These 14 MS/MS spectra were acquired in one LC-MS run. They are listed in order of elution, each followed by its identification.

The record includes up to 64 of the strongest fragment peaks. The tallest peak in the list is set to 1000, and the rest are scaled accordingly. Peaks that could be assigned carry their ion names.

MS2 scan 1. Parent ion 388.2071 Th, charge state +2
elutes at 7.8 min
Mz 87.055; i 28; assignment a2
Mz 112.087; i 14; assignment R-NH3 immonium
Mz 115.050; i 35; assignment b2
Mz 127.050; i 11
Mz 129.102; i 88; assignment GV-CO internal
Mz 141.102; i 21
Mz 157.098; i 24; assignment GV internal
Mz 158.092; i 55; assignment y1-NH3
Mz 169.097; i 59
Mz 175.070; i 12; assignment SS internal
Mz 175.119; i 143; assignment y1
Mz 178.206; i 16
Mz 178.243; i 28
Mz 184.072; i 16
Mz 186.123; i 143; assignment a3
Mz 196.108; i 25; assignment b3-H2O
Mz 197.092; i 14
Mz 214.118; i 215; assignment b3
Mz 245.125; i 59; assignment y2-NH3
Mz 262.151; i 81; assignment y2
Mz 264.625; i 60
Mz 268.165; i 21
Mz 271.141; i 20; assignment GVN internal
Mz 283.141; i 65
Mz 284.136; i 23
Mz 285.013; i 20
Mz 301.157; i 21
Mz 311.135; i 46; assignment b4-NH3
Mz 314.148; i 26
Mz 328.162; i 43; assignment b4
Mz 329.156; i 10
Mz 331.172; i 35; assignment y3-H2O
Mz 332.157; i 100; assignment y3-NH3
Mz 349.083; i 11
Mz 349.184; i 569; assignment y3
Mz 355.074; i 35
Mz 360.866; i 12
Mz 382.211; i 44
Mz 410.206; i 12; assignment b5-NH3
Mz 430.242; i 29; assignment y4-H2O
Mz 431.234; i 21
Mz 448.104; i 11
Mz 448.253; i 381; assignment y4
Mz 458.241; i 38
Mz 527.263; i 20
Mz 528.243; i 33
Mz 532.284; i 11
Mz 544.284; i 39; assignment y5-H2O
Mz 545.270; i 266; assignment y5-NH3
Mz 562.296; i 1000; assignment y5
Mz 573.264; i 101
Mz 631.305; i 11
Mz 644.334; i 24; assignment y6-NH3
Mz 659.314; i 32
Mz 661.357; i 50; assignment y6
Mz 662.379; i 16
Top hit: GGVNVSSR (prob. 0.99)
Formula: C30H54N12O12 | Error: +1.6 ppm | Order not shown by the fragments: none

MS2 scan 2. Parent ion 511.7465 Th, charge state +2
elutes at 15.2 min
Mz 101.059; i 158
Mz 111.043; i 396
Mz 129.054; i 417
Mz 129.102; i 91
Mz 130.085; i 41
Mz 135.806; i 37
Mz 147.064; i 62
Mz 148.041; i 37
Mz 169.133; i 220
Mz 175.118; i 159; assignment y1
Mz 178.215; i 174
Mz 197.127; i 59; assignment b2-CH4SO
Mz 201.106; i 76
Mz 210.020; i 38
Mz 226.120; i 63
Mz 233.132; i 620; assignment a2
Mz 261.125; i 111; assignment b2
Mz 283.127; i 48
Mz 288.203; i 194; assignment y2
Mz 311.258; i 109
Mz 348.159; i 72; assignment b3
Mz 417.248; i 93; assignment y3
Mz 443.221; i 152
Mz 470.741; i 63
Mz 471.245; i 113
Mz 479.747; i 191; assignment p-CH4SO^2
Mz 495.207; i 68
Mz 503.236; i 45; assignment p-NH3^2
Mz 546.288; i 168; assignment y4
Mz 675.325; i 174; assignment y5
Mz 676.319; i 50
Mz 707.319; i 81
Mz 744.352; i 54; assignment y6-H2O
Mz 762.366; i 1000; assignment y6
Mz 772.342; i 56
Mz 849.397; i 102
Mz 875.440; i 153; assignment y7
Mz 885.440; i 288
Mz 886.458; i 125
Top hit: M[Oxidation]LSEEELR (prob. 0.99)
Formula: C41H71N11O17S | Error: +3.4 ppm | Order not shown by the fragments: none

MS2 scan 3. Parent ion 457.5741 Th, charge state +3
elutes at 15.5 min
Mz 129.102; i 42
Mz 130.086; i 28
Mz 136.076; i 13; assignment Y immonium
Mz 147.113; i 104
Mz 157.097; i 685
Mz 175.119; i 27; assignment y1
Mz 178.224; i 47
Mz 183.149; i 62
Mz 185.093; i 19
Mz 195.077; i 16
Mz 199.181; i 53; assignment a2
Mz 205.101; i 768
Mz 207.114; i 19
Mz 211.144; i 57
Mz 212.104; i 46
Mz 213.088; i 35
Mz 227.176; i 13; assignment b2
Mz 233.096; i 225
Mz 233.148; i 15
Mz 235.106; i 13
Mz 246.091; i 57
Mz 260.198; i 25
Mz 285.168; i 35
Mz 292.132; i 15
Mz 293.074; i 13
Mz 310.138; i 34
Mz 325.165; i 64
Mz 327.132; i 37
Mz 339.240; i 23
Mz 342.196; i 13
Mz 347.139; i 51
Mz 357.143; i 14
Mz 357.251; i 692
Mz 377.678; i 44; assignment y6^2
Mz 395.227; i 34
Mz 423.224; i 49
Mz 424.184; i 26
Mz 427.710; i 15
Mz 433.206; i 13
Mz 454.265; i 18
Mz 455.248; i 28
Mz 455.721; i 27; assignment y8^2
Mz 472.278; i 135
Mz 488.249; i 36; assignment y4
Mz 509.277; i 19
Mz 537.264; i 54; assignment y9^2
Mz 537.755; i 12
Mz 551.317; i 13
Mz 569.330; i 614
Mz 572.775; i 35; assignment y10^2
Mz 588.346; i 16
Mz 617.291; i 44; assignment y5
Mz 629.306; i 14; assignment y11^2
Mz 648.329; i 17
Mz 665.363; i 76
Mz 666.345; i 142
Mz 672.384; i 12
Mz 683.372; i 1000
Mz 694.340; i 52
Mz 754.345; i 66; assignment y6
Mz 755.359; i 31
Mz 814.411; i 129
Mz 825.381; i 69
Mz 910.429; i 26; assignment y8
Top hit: IIAYGVHESPER (prob. 0.90)
Formula: C61H95N17O19 | Error: +1.1 ppm | Order not shown by the fragments: G5-V6, S9-E11

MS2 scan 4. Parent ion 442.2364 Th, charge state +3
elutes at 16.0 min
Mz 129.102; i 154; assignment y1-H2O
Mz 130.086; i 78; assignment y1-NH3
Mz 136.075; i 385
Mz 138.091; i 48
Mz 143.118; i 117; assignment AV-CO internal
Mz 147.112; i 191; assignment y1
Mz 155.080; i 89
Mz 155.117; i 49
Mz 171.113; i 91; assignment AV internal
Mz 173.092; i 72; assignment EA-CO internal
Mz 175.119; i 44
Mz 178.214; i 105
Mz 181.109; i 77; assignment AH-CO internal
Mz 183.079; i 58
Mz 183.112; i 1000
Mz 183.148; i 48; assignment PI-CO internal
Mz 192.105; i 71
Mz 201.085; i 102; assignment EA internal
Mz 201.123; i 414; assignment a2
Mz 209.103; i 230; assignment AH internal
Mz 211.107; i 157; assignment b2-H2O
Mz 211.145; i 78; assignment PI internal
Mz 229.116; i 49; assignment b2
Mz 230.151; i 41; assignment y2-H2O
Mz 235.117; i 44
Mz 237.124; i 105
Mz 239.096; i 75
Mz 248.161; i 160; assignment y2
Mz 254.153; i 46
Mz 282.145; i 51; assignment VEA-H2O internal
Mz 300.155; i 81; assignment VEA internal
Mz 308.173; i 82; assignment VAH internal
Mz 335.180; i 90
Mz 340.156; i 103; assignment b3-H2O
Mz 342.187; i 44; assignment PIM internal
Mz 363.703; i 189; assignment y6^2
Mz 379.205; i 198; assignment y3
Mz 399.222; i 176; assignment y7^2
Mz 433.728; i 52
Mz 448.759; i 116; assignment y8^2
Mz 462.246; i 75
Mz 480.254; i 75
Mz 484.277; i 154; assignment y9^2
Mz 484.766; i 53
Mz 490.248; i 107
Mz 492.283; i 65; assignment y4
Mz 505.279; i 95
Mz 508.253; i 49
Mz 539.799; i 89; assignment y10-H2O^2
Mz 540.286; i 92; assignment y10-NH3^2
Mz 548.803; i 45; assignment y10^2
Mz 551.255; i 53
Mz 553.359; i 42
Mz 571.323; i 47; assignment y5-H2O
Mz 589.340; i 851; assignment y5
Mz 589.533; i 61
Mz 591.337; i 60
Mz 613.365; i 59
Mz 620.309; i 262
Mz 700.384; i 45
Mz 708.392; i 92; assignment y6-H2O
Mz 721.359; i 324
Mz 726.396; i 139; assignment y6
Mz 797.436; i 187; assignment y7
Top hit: EVEAVAHPIMTK (prob. 0.99)
Formula: C58H97N15O18S | Error: +1.3 ppm | Order not shown by the fragments: E1-V2

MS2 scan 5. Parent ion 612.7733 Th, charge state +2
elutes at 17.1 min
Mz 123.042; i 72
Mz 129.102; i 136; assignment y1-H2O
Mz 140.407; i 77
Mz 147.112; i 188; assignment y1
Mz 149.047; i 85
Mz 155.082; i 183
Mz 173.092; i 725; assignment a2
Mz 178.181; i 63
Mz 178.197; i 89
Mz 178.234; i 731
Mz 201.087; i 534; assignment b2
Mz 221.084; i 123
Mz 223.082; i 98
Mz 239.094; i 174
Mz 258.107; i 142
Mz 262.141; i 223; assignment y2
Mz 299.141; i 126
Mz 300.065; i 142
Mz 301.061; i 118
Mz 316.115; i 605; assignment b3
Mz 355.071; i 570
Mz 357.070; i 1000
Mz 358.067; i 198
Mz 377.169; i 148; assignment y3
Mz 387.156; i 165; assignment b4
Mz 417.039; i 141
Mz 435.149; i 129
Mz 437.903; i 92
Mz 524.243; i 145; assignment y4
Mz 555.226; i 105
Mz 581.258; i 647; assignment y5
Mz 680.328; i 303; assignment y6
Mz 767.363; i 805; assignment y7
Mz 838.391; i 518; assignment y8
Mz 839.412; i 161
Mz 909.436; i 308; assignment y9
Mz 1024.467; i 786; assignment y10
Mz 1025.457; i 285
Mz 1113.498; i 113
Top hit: AEDAASVGFDDK (prob. 0.99)
Formula: C51H77N13O22 | Error: +1.2 ppm | Order not shown by the fragments: A1-E2

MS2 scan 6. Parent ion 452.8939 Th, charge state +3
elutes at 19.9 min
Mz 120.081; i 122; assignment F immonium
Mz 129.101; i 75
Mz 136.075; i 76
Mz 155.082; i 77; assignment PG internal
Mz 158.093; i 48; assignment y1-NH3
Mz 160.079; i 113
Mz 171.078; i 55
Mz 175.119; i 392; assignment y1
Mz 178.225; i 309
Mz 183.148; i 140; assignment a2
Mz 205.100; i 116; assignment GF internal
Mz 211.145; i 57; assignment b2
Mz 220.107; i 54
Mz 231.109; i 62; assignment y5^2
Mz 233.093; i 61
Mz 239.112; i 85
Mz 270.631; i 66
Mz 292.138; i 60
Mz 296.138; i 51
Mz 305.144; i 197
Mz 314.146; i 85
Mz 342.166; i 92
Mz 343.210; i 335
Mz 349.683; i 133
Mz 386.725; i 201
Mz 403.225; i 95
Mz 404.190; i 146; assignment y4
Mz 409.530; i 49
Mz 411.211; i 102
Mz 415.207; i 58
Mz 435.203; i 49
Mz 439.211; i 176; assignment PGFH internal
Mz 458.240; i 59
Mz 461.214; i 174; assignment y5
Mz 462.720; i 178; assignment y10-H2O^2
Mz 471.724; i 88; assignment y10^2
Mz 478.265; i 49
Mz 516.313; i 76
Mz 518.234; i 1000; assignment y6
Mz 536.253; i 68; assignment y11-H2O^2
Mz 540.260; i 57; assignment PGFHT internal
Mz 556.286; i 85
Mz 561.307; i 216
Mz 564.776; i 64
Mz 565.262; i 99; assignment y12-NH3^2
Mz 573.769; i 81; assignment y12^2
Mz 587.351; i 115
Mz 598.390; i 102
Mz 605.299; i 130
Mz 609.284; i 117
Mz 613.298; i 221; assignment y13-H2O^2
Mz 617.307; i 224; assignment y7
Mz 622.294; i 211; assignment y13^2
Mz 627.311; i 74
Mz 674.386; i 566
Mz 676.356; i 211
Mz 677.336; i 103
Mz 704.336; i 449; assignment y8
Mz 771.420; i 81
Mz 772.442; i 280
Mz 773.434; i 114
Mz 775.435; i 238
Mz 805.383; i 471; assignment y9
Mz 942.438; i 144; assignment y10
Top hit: LPGFHTSVGGGGDR (prob. 0.99)
Formula: C58H89N19O19 | Error: +1.2 ppm | Order not shown by the fragments: G3-F4, G11-D13

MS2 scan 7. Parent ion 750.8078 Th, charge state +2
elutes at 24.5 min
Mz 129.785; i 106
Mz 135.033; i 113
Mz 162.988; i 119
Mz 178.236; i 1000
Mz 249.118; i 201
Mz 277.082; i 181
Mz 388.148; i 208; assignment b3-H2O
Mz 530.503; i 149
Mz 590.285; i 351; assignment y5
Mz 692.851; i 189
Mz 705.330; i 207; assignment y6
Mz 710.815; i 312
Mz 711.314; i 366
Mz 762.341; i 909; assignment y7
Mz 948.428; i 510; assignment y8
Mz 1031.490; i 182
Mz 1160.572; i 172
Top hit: EFEM[Oxidation]WGDGEQTR (prob. 0.90)
Formula: C63H89N17O24S | Error: +1.6 ppm | Order not shown by the fragments: E1-M4, G8-R12

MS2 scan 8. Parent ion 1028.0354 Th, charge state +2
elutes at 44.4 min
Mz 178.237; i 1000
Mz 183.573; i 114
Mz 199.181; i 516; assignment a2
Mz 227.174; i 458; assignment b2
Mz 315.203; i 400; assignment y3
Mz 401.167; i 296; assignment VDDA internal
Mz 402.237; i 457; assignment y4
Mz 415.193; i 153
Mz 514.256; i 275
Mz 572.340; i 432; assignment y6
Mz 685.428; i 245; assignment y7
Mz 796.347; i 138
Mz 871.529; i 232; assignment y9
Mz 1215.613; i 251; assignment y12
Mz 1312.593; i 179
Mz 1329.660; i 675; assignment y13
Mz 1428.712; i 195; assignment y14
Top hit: LIVDDAVNDDNSVIGLSPAK (prob. 0.90)
Formula: C88H147N23O33 | Error: +1.5 ppm | Order not shown by the fragments: V3-A6, D9-N11, S12-V13, G15-L16, P18-K20

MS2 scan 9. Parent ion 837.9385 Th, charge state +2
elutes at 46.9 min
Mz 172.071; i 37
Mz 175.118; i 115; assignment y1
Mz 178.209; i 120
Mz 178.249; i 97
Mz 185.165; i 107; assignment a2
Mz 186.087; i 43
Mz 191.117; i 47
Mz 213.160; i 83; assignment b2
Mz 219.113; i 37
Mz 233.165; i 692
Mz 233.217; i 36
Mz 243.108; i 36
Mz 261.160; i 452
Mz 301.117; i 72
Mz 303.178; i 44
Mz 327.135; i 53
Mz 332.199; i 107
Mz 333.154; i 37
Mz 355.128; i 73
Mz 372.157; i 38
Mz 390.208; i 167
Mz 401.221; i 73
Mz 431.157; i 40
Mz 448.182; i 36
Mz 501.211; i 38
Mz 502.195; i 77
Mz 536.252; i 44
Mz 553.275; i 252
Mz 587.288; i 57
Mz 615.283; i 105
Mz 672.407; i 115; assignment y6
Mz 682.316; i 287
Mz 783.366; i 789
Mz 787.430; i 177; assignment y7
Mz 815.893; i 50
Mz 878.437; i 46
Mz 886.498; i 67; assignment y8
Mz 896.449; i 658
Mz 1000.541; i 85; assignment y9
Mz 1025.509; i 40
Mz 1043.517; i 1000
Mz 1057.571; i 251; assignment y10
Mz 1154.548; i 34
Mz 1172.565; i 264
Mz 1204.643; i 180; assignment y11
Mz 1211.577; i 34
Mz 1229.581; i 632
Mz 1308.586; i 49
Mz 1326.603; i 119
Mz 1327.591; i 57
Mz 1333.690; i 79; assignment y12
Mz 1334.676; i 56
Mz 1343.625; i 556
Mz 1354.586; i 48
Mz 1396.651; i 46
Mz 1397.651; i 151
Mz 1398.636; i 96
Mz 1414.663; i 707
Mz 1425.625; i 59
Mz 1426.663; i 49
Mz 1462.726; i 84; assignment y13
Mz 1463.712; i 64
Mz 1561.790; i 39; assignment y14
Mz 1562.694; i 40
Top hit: LVEEFGNVDAAIIER (prob. 0.90)
Formula: C74H119N19O25 | Error: -0.0 ppm | Order not shown by the fragments: A10-E14
Apparently also in the isolation window: LFANGEFLTEYSGAR (2+, m/z 837.91): b2 261.16, y3 303.18, b3 332.20, y4 390.21, y5 553.28, y6 682.32, y7 783.37, y8 896.45, y9 1043.52, y10 1172.57, y11 1229.58, y12 1343.63, y13 1414.66

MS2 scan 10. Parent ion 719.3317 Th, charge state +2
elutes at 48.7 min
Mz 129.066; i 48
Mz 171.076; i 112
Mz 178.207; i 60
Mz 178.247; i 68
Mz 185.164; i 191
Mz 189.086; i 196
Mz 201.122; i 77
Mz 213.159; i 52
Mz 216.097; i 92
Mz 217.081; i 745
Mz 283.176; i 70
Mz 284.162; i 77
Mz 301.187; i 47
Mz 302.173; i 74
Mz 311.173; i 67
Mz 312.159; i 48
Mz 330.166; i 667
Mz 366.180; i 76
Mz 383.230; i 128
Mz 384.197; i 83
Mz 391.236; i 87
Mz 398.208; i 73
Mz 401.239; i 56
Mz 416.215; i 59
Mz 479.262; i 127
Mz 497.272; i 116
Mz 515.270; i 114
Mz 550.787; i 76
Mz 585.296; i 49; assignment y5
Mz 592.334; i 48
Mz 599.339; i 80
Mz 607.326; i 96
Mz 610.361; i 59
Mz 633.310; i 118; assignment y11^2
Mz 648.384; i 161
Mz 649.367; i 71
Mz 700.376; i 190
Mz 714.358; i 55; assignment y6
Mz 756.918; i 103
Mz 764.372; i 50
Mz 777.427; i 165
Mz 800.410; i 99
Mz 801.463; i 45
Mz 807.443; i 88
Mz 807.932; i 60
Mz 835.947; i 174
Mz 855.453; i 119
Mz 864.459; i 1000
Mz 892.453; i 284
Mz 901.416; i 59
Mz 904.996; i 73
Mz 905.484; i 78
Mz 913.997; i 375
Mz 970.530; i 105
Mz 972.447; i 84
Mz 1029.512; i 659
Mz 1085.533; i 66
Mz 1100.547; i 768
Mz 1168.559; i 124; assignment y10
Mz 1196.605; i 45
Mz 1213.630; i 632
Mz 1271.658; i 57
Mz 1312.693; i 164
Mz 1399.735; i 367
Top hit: DGPPDLEEYFAGK (prob. 0.90)
Formula: C65H92N14O23 | Error: +2.0 ppm | Order not shown by the fragments: D1-G2, P4-E7, Y9-K13

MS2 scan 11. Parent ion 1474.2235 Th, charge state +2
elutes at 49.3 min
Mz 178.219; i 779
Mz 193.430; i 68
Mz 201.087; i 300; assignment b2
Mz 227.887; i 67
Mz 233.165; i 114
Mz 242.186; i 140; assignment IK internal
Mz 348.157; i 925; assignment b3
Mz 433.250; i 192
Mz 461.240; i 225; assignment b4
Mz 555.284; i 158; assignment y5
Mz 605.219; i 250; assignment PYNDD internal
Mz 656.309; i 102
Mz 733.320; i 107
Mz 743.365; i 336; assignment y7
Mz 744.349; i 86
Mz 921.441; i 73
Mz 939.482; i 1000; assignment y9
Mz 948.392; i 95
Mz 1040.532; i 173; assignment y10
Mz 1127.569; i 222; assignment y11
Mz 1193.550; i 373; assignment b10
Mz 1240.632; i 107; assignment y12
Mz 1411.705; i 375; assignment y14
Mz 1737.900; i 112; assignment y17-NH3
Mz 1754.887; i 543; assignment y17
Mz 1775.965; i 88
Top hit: AEFIKPYNDDPFVGNLSTPVSTSSFSK (prob. 0.90)
Formula: C134H199N31O44 | Error: +1.3 ppm | Order not shown by the fragments: A1-E2, K5-D10, P11-V13, G14-N15, P19-V20, S21-T22, S23-K27

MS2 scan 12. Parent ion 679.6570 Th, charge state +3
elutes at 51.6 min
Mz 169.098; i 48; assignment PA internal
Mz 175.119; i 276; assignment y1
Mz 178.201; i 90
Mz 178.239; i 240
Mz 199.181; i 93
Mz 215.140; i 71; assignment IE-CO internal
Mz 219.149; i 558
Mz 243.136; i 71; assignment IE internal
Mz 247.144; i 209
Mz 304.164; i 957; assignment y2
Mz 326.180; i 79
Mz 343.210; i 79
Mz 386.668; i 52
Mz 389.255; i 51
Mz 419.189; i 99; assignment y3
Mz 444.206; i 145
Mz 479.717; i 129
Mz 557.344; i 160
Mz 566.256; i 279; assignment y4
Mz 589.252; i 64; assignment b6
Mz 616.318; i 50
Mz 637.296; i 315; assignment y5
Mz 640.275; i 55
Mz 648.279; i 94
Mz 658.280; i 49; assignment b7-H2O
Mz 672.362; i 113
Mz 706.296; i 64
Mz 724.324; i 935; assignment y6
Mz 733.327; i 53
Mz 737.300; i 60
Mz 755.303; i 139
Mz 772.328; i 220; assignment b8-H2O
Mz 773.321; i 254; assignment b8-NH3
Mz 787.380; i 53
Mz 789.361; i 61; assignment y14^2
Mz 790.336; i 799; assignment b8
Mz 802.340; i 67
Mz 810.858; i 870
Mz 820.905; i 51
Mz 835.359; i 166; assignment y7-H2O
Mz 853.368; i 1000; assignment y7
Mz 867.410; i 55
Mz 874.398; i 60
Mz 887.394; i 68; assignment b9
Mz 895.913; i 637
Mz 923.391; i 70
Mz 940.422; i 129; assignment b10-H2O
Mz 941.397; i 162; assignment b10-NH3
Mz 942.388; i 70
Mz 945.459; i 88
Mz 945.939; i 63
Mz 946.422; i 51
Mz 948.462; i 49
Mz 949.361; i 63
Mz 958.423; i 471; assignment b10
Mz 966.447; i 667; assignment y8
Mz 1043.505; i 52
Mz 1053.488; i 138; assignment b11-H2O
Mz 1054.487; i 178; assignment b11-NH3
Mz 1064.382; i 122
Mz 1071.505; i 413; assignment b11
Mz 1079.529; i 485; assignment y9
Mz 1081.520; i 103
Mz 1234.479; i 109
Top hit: GPFGTESNPALIESAFDER (prob. 0.98)
Formula: C89H133N23O32 | Error: +0.2 ppm | Order not shown by the fragments: G1-T5, S7-N8

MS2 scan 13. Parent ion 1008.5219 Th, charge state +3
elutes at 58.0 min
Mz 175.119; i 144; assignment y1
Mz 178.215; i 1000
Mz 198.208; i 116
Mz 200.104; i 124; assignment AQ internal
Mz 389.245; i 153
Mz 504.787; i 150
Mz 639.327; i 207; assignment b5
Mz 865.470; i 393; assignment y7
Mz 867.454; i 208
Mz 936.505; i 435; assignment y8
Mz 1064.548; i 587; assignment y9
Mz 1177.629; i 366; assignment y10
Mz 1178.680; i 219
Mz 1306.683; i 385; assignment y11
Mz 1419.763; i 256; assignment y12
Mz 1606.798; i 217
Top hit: IM[Oxidation]IHQPLGGAQGQAADIEIQAGEILFMR (prob. 0.90)
Formula: C132H215N37O40S2 | Error: +2.3 ppm | Order not shown by the fragments: I1-Q5, P6-D16, G22-M27

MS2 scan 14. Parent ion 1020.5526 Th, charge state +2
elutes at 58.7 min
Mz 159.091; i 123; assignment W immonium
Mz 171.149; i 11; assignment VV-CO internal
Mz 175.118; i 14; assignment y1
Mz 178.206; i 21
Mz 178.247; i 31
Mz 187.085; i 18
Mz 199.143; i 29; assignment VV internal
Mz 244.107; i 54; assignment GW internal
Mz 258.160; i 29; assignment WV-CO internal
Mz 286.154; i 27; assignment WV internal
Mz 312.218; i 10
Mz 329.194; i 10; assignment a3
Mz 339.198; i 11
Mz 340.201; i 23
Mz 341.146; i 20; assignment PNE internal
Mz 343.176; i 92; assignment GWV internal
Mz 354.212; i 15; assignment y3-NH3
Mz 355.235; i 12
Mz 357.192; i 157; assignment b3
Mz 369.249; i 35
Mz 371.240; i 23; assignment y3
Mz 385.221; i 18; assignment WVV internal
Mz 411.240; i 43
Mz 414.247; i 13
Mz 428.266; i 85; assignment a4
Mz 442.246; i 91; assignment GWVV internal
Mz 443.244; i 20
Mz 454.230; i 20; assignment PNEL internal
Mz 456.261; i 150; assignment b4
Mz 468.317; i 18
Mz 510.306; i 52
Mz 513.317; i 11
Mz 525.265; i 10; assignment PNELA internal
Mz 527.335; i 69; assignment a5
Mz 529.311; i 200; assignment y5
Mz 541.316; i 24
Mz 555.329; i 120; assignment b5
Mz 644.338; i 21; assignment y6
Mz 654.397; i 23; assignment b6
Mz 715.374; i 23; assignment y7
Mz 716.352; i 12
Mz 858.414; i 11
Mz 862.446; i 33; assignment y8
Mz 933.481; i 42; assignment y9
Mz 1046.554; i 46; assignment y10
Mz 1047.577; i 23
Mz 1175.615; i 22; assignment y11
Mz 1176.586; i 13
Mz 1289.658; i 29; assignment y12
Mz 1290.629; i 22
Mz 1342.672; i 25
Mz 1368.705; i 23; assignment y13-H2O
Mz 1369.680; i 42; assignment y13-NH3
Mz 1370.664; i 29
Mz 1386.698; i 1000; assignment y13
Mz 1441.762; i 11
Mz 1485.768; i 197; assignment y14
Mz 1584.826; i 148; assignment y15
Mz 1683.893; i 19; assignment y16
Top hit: LGWVVVPNELAFADGTPVR (prob. 0.99)
Formula: C95H146N24O26 | Error: +3.3 ppm | Order not shown by the fragments: L1-W3, G15-T16, P17-V18

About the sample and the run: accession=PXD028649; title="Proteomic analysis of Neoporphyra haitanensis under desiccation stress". Source species: Pyropia haitanensis. Recorded for this sample: material: thalli; treatment: desiccation to 5% relative water content. Enzyme: trypsin. Note that the data were acquired on Orbitrap Fusion Lumos with HCD fragmentation.